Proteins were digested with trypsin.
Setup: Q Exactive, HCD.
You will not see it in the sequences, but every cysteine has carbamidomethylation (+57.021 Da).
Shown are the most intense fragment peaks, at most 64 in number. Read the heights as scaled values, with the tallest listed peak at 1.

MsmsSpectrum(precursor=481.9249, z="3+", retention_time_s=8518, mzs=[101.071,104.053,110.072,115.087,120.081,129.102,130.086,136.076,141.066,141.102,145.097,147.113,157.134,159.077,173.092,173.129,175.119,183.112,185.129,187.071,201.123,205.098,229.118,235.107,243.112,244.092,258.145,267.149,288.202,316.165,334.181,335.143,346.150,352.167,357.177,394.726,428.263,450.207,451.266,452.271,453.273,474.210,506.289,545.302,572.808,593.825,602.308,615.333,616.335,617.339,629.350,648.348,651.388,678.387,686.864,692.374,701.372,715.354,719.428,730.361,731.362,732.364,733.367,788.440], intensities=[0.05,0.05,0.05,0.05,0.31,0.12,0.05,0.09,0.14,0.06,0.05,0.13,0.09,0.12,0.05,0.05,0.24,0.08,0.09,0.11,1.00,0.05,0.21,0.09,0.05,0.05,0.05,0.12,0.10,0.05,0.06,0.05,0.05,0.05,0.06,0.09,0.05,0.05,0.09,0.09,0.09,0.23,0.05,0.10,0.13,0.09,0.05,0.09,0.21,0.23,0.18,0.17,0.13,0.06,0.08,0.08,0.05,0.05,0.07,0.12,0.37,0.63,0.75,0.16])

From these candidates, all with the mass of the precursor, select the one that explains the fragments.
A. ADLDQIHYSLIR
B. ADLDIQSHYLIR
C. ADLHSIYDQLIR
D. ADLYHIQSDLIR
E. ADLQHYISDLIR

A - ADLDQIHYSLIR. The matched b and y ions number 10 for A, 8 for B, 6 for C, 6 for D and 6 for E.

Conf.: secure
Peak identities: 101.071 [imm. Q], 110.072 [imm. H], 136.076 [imm. Y], 159.077 [a2], 175.119 [y1], 187.071 [b2], 288.202 [y2], 394.726 [y6²⁺], 451.266 [y7²⁺], 506.289 [y8-H2O²⁺], 572.808 [y9²⁺], 629.350 [y10²⁺], 651.388 [y5], 686.864 [y11²⁺], 788.440 [y6]